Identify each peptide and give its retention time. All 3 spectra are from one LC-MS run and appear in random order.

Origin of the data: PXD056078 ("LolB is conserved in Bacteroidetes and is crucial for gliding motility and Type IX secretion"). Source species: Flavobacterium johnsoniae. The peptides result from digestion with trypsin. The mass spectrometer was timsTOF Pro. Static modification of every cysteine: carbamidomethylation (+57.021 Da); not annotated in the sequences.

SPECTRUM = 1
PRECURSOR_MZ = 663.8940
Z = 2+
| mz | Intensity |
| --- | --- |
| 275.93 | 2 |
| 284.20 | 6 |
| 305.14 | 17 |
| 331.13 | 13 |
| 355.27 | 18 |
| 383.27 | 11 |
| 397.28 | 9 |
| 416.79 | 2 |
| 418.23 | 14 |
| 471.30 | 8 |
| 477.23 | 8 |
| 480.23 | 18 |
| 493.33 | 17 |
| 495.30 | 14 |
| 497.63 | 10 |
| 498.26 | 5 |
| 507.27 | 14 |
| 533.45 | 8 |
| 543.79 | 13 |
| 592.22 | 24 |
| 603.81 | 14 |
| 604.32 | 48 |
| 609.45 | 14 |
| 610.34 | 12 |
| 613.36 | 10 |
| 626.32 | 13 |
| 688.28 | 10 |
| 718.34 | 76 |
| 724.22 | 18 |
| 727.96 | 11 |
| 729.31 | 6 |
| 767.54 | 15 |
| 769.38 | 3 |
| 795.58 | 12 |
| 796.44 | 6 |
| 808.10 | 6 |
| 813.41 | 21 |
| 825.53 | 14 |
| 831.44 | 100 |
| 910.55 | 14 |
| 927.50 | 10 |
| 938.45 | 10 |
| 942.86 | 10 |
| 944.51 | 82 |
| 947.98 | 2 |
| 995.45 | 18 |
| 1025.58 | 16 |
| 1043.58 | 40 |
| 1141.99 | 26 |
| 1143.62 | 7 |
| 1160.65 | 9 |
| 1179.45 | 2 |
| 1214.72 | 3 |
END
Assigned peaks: 418.23 y(4); 604.32 y(5); 718.34 y(6); 831.44 y(7); 944.51 y(8); 1043.58 y(9); 284.20 b(3); 383.27 b(4); 927.50 y(8)-NH3; 355.27 a(4)
Interpretation: IAVVILNWN[Deamidated]GVK
Confidence in the match: 90%
tR = 49.0 min

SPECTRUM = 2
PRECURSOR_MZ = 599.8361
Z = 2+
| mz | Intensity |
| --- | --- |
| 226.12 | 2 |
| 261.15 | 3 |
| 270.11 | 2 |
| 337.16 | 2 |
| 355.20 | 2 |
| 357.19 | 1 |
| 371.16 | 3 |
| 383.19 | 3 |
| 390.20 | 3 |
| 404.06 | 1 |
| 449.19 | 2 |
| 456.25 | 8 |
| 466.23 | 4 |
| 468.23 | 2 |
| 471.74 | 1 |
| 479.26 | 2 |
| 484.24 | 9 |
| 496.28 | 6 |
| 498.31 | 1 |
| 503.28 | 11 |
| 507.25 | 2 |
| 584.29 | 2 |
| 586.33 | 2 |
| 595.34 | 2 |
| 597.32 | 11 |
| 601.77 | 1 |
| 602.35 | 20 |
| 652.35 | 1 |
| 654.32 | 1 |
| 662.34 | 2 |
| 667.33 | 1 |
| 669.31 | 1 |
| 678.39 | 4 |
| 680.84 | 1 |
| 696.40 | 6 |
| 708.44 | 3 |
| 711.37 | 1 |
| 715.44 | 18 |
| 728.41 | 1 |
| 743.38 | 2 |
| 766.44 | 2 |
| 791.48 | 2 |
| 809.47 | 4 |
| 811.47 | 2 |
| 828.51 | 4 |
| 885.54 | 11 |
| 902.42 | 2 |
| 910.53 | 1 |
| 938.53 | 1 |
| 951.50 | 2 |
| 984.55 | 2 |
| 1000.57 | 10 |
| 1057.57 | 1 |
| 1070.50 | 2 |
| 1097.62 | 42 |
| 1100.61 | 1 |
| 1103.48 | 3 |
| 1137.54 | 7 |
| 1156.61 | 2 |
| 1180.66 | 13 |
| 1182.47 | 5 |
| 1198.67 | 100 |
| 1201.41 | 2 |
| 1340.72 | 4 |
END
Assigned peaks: 261.15 y(2); 390.20 y(3); 503.28 y(4); 602.35 y(5); 715.44 y(6); 828.51 y(7); 885.54 y(8); 1000.57 y(9); 1097.62 y(10); 371.16 b(4); 484.24 b(5); 597.32 b(6); 696.40 b(7); 809.47 b(8); 938.53 b(9); 466.23 b(5)-H2O; 678.39 b(7)-H2O; 791.48 b(8)-H2O; 456.25 a(5); 910.53 a(9); 1198.67 p; 270.11 int(PDG); 383.19 int(PDGL); 595.34 int(PDGLIV)
Interpretation: TPDGLIVIENK
Confidence in the match: 99%
tR = 34.4 min

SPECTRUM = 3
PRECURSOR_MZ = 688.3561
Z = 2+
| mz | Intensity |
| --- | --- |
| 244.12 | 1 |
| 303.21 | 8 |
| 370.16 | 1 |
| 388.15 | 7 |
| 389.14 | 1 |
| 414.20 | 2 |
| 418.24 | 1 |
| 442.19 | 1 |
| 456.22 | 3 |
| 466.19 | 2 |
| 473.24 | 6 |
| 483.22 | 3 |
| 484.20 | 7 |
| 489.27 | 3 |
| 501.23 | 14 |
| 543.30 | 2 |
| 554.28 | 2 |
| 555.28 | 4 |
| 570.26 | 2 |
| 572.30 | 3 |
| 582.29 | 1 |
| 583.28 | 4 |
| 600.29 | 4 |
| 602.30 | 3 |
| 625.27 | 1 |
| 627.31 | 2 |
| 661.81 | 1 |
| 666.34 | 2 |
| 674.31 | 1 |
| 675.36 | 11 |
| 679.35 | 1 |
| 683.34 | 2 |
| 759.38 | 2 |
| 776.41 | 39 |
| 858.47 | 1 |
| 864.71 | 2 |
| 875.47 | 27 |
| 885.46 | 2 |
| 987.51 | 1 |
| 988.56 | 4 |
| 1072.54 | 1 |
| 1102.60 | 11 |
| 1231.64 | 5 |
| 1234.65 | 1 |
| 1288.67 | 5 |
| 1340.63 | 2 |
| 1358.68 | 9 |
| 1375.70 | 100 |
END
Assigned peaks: 303.21 y(2); 418.24 y(3); 489.27 y(4); 675.36 y(5); 776.41 y(6); 875.47 y(7); 988.56 y(8); 1102.60 y(9); 1231.64 y(10); 1288.67 y(11); 388.15 b(4); 501.23 b(5); 600.29 b(6); 759.38 y(6)-NH3; 483.22 b(5)-H2O; 484.20 b(5)-NH3; 582.29 b(6)-H2O; 583.28 b(6)-NH3; 683.34 b(7)-H2O; 473.24 a(5); 679.35 p-H2O++; 1375.70 p; 414.20 int(GENL)
Interpretation: SGENLVTWADKR
Confidence in the match: 99%
tR = 34.5 min